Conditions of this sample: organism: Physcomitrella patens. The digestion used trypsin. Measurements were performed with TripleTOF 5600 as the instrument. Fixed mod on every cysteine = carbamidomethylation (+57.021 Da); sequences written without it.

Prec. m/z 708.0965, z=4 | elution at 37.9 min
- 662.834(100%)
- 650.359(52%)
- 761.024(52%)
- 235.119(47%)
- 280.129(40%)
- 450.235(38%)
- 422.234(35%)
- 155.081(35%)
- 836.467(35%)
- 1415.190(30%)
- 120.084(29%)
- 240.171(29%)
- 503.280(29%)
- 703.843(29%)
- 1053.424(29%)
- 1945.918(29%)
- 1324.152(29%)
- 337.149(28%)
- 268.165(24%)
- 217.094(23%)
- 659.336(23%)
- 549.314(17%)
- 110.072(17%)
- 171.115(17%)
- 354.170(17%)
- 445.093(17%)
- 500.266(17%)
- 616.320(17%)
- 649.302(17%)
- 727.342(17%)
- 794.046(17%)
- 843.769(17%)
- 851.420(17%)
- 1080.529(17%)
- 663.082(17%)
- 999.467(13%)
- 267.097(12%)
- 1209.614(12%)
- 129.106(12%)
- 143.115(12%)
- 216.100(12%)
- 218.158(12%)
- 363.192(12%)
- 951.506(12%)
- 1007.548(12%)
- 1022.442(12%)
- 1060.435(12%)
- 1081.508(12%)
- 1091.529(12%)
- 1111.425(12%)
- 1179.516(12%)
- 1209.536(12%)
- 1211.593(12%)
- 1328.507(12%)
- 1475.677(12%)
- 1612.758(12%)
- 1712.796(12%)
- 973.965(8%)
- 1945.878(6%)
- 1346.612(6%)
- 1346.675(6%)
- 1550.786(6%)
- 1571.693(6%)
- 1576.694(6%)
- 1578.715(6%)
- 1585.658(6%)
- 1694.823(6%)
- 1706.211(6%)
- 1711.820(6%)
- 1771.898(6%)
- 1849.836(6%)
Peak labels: [(836.47, "y7"), (951.51, "y8 +D"), (1080.53, "y9 +E"), (1346.61, "y11 +HE"), (1475.68, "y12 +E"), (1612.76, "y13 +H"), (1711.82, "y14 +V"), (1945.92, "y16 +PH"), (649.30, "y16³⁺"), (761.02, "y19³⁺ +TPH"), (794.05, "y20³⁺ +V"), (1324.15, "y23²⁺ +PGL"), (280.13, "b3 +[Gln->pyro-Glu]-QAP"), (337.15, "b4 +G"), (450.24, "b5 +L"), (549.31, "b6 +V"), (650.36, "b7 +T"), (727.34, "b20³⁺"), (1081.51, "b20-H2O²⁺"), (155.08, "a2"), (703.84, "parent-NH3⁴⁺"), (1415.19, "parent²⁺"), (268.17, "internal PGL"), (110.07, "H immonium")]
Leading candidate: [Gln->pyro-Glu]-QAPGLVTPHPHVHEHEEDSVFTNIR
Confidence: 99%
Competing matches: none close
Mods: cyclisation to pyroglutamate on the N-terminus | Error: -2.2 ppm | Matched intensity: 43% | Bonds covered: 15 of 24 | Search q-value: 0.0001 | Order not fixed by the main ion series: Q1-A2, P8-H9, P10-H11, H15-E16, S19-V20, F21-R25